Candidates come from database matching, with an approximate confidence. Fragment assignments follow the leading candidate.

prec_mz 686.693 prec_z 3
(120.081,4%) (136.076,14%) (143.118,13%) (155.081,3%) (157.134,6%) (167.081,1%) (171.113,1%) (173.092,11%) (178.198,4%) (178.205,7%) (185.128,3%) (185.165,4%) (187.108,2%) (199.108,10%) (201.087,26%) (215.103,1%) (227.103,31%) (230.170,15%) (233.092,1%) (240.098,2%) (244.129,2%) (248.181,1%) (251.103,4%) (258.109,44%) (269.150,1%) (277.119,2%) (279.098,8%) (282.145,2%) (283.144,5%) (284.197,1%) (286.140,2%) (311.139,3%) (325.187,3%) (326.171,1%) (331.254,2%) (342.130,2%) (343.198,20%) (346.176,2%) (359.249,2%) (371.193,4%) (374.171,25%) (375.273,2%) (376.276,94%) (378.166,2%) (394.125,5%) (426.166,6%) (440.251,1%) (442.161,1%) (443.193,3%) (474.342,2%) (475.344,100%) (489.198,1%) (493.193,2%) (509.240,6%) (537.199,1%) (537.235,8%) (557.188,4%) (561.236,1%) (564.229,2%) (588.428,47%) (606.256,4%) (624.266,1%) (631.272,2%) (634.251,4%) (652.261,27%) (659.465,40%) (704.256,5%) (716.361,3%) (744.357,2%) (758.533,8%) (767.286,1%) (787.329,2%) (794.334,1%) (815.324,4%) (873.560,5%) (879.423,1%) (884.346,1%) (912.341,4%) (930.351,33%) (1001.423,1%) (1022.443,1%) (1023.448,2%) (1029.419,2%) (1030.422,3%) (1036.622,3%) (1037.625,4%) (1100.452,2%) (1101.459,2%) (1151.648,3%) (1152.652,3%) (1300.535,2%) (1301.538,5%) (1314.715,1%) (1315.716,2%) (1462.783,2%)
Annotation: 120.081 is imm F; 136.076 is imm Y; 143.118 is internal GI-CO; 157.134 is internal AL-CO; 171.113 is internal GI; 173.092 is a2; 185.128 is internal AL; 187.108 is internal DV-CO; 199.108 is internal PE-CO; 201.087 is b2; 215.103 is internal DV; 227.103 is internal PE; 230.170 is cleaved tag; 240.098 is b3-H2O; 251.103 is internal YD-CO; 258.109 is b3; 277.119 is internal EF; 279.098 is internal YD; 283.144 is internal FY-CO; 284.197 is internal VAL; 286.140 is internal DVA; 311.139 is internal FY; 343.198 is a4; 359.249 is y1-NH3; 371.193 is b4; 374.171 is internal PEF; 376.276 is y1; 378.166 is internal YDV; 394.125 is internal DYD; 426.166 is internal FYD; 442.161 is internal YDY; 475.344 is y2; 493.193 is internal DYDV; 537.235 is internal PEFY; 557.188 is internal YDYD; 588.428 is y3; 652.261 is internal PEFYD; 659.465 is y4; 716.361 is a7; 744.357 is b7; 758.533 is y5; 815.324 is internal PEFYDY; 873.560 is y6; 1022.443 is b9; 1023.448 is b9 isotope; 1036.622 is y7; 1037.625 is y7 isotope; 1151.648 is y8; 1152.652 is y8 isotope; 1300.535 is b11; 1314.715 is y9; 1315.716 is y9 isotope
Peptide: AEGIPEFYDYDVALVK[TMT6plex]
P(correct): 99%
Matched intensity: 83% | Bond coverage: 12 of 15 | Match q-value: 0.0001 | Observed mass: 2057.057 Da | Stretches of unproven order: A1-E2, P5-F7

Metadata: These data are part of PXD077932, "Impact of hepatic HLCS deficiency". Taxonomy: Mus musculus. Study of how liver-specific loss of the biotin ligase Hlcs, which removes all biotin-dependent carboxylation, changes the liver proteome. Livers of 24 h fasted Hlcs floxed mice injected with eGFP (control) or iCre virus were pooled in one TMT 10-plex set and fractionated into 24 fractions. Sample details: run type: fraction series; material: liver; genotype: Hlcs floxed; time: 24 h fasted; tmt mix: eGFP-injected control and iCre-injected Hlcs liver knockout; fraction: 18. The peptides result from digestion with trypsin. Mass spectrometer: Orbitrap Fusion Lumos. Fragmentation method: HCD.